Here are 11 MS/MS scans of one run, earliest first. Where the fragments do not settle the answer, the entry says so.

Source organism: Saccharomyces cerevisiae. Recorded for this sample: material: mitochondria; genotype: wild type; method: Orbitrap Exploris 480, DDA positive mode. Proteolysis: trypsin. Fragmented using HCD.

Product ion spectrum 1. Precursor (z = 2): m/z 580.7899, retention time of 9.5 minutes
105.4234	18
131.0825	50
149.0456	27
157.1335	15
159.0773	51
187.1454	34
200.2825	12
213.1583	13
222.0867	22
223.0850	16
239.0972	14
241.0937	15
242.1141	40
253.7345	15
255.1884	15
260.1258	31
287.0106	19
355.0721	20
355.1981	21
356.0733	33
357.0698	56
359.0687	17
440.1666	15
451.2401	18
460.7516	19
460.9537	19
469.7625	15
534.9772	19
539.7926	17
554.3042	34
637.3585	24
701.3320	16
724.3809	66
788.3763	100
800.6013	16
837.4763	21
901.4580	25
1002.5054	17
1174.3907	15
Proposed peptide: SATLSM(+15.99)AHAGAK (confidence 75%)
Observed mass: 1159.565 Da
Peak assignments:
- y8, 788.3763
- y8-CH4SO, 724.3809
- b2, 159.0773
- a2, 131.0825
- b3-H2O, 242.1141
- y6, 554.3042
- b3, 260.1258
- y9, 901.4580
- b4-H2O, 355.1981
- y9++, 451.2401
- y10, 1002.5054
- y7, 701.3320

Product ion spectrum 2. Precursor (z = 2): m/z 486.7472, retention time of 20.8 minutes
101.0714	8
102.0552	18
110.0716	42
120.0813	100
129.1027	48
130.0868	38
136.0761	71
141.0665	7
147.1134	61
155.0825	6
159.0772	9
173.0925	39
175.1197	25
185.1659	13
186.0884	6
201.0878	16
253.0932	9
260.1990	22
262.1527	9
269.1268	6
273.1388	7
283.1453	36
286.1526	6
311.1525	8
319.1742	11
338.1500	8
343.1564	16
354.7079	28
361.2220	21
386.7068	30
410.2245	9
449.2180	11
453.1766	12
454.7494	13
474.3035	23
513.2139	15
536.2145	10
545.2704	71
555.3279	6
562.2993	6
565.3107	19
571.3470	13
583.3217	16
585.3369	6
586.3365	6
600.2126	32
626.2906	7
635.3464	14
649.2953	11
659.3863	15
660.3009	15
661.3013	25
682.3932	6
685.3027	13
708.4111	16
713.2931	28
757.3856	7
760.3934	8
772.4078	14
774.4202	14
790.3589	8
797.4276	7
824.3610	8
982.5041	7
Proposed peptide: AEHDM(+15.99)IIK (confidence 99%)
Cleavages seen: 6 of 7 | Observed mass: 971.480 Da
Peak assignments:
- y1, 147.1134
- y1-H2O, 129.1027
- H immonium, 110.0716
- a2, 173.0925
- y1-NH3, 130.0868
- b5, 600.2126
- y6++, 386.7068
- y6-CH4SO++, 354.7079
- b6, 713.2931
- y2, 260.1990
- E immonium, 102.0552
- y6-CH4SO, 708.4111
- b2, 201.0878
- internal HDM(+15.99)I, 513.2139
- y6, 772.4078
- y5, 635.3464
- y5-CH4SO, 571.3470
- p-CH4SO++, 454.7494
- a6, 685.3027
- b4, 453.1766
- b6-CH4SO, 649.2953
- b5-CH4SO, 536.2145
- b3, 338.1500

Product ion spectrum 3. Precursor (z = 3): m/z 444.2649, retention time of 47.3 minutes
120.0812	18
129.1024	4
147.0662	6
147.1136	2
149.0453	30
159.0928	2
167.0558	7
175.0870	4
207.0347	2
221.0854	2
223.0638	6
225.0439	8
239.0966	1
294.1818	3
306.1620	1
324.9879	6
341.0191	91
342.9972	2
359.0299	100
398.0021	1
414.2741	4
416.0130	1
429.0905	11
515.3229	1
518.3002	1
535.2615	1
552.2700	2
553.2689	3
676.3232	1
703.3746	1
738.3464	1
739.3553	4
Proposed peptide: KLEFANLTPGLK (confidence 80%)
Observed mass: 1329.773 Da
Peak assignments:
- F immonium, 120.0812
- y4, 414.2741
- y1-H2O, 129.1024
- y1, 147.1136
- b6, 703.3746
- b4, 518.3002
- y5, 515.3229

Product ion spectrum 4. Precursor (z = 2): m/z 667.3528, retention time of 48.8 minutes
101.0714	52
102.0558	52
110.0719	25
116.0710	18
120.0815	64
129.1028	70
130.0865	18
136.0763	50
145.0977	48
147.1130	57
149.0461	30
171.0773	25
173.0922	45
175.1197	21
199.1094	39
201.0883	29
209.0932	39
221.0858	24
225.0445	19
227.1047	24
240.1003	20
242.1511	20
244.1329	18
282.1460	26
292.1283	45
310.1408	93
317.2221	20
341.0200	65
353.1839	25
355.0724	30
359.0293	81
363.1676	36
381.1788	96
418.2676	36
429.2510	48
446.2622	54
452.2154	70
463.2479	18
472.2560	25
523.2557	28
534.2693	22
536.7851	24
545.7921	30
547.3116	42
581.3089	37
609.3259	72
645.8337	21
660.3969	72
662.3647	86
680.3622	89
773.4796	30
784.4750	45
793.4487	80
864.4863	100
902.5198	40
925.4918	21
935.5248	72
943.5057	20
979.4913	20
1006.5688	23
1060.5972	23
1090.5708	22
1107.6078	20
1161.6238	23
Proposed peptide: EPTAAALAYGLEK (confidence 90%)
Cleavages seen: 9 of 12 | Observed mass: 1332.691 Da
Peak assignments:
- y8, 864.4863
- b4-H2O, 381.1788
- b3-H2O, 310.1408
- y6, 680.3622
- y7, 793.4487
- y5, 609.3259
- y9, 935.5248
- b5-H2O, 452.2154
- y1-H2O, 129.1028
- y1, 147.1130
- y4, 446.2622
- a1, 102.0558
- Y immonium, 136.0763
- internal TA-CO, 145.0977
- internal TA, 173.0922
- internal AYG, 292.1283
- b2-H2O, 209.0932
- a2, 199.1094
- y11-NH3++, 545.7921
- b6-H2O, 523.2557
- b2, 227.1047
- y10, 1006.5688
- y11, 1107.6078
- y1-NH3, 130.0865

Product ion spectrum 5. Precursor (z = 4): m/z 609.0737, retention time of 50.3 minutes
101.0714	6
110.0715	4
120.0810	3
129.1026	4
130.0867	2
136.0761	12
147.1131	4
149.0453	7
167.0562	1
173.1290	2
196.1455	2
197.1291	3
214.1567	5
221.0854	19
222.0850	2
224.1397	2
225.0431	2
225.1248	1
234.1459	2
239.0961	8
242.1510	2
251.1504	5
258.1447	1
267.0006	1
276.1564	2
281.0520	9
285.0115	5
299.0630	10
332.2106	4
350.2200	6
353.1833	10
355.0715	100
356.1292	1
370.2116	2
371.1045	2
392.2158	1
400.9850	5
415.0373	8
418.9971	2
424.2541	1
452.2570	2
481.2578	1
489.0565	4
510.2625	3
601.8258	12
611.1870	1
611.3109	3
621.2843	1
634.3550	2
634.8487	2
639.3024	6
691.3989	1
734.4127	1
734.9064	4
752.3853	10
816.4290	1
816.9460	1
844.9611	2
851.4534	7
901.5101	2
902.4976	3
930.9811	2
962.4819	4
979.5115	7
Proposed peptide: HLVPQGN(+0.98)GYSLYIRPTMIGTSK (confidence 80%)
Observed mass: 2432.266 Da
Peak assignments:
- Y immonium, 136.0761
- Q immonium, 101.0714
- b3, 350.2200
- b2, 251.1504
- H immonium, 110.0715
- y1, 147.1131
- b3-H2O, 332.2106
- y1-H2O, 129.1026
- y1-NH3, 130.0867
- y2, 234.1459
- b4++, 224.1397
- y4, 392.2158
- y8-H2O, 816.4290

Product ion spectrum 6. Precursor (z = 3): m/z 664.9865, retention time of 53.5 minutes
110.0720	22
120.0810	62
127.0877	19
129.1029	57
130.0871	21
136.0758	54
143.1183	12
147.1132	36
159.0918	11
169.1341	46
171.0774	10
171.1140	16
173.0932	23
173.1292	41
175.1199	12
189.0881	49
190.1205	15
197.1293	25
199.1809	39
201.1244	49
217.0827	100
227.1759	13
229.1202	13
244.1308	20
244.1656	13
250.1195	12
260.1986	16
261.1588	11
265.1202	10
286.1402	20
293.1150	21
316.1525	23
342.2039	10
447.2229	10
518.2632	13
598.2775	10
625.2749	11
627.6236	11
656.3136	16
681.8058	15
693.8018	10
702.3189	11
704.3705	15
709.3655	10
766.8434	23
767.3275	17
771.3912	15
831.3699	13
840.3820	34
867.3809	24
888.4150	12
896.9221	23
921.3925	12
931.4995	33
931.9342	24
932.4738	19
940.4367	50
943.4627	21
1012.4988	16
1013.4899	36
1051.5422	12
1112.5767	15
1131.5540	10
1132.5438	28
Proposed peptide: ISIFEAVHGSAPDIAGQDK plus a calcium ion in place of two protons (+37.947 Da), site not determined (confidence 90%)
Observed mass: 1991.938 Da
Peak assignments:
- F immonium, 120.0810
- y1-H2O, 129.1029
- y18++, 940.4367
- b2, 201.1244
- a2, 173.1292
- y1, 147.1132
- y16++, 840.3820
- y18-NH3++, 931.9342
- y17++, 896.9221
- y15++, 766.8434
- H immonium, 110.0720
- y1-NH3, 130.0871
- y2-H2O, 244.1308
- b13++, 681.8058
- b11, 1112.5767
- y5, 518.2632
- y16-H2O++, 831.3699
- y17-NH3++, 888.4150
- y14++, 702.3189
- y17+++, 598.2775
- y14-NH3++, 693.8018
- y4, 447.2229

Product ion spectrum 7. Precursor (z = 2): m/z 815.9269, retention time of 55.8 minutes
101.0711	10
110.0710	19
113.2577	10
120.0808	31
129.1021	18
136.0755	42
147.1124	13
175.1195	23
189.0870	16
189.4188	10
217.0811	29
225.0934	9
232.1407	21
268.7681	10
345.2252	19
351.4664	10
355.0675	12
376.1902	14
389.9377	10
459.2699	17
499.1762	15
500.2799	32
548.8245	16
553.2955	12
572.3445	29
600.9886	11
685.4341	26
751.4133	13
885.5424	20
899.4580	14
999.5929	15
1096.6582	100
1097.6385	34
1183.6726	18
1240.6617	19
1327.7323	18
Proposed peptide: SESSGSPNSLLLNIGR (confidence 99%)
Cleavages seen: 12 of 15 | Observed mass: 1629.839 Da
Peak assignments:
- y10, 1096.6582
- b2, 217.0811
- y5, 572.3445
- y6, 685.4341
- y1, 175.1195
- y2, 232.1407
- y8, 885.5424
- y3, 345.2252
- y11, 1183.6726
- y13, 1327.7323
- y4, 459.2699
- y10++, 548.8245
- a2, 189.0870
- y9, 999.5929

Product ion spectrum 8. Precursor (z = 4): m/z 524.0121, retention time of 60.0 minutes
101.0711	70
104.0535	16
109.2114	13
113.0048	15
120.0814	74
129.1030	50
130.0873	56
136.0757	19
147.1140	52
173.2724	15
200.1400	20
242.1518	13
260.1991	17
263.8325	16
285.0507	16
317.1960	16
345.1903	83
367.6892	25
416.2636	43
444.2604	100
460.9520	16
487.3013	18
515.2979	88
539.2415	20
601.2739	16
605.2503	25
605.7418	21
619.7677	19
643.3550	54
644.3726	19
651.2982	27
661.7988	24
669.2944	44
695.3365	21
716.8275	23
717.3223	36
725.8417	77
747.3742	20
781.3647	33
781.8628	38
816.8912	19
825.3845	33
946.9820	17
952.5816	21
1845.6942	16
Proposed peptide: RSTVAQLVQTLEQHDAMK plus a calcium ion in place of two protons (+37.947 Da), site not determined (confidence 40%)
Observed mass: 2092.019 Da
Peak assignments:
- b4, 444.2604
- b5, 515.2979
- b3, 345.1903
- y12++, 725.8417
- Q immonium, 101.0711
- y1-NH3, 130.0873
- b6, 643.3550
- y1, 147.1140
- y1-H2O, 129.1030
- y11++, 669.2944
- a4, 416.2636
- y13-NH3++ isotope, 781.8628
- y12-NH3++, 717.3223
- y13-NH3++, 781.3647
- y14++, 825.3845
- y12-H2O++, 716.8275
- y10++, 619.7677
- a5, 487.3013
- y5, 601.2739
- M immonium, 104.0535
- a3, 317.1960
- internal QL, 242.1518

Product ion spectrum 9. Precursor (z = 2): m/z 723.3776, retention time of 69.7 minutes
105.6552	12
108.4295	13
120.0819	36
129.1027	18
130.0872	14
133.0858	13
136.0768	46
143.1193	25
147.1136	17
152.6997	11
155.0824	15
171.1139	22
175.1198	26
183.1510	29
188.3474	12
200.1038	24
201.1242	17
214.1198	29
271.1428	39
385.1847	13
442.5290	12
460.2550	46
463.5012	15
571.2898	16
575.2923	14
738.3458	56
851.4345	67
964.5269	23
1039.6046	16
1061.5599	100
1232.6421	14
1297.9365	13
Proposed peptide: (+43.01)-GLGNPLLYDGVER (confidence 85%)
Cleavages seen: 9 of 12 | Observed mass: 1444.741 Da
Peak assignments:
- y9, 1061.5599
- y7, 851.4345
- y6, 738.3458
- y4, 460.2550
- Y immonium, 136.0768
- b3, 271.1428
- b2, 214.1198
- y1, 175.1198
- internal LG-CO, 143.1193
- y8, 964.5269
- internal LG, 171.1139
- y11, 1232.6421
- y5, 575.2923
- b4, 385.1847

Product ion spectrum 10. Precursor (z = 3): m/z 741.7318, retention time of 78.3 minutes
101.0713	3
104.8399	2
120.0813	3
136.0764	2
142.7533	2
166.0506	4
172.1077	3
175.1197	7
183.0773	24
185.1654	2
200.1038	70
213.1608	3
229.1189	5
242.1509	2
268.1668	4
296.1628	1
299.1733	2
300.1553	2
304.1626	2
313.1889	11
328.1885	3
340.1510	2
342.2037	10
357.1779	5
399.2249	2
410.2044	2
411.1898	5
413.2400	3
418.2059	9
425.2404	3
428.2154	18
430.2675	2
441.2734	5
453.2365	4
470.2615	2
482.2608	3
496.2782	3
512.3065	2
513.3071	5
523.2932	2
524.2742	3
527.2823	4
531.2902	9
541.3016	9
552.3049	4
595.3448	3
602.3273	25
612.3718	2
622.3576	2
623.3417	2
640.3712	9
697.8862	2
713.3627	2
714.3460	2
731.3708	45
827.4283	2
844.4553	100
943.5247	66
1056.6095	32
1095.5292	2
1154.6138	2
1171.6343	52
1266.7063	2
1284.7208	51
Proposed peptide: IDLAGRDLTDYLMKILSER at M+1 (confidence 40%)
Observed mass: 2222.174 Da (M+1 peak)
Peak assignments:
- b3, 342.2037
- y1, 175.1197
- b2, 229.1189
- b4, 413.2400
- b5, 470.2615
- y2, 304.1626
- Y immonium, 136.0764

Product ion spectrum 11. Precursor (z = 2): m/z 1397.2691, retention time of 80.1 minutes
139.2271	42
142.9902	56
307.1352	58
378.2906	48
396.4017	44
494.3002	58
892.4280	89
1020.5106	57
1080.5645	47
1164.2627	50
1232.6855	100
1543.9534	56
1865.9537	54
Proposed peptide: VIDPQHSDKPNVLILGSGWGAISFLK at M+2 (confidence 60%)
Observed mass: 2792.524 Da (M+2 peak)
Peak assignments:
- y23++, 1232.6855
- b8, 892.4280
- y4, 494.3002
- b9, 1020.5106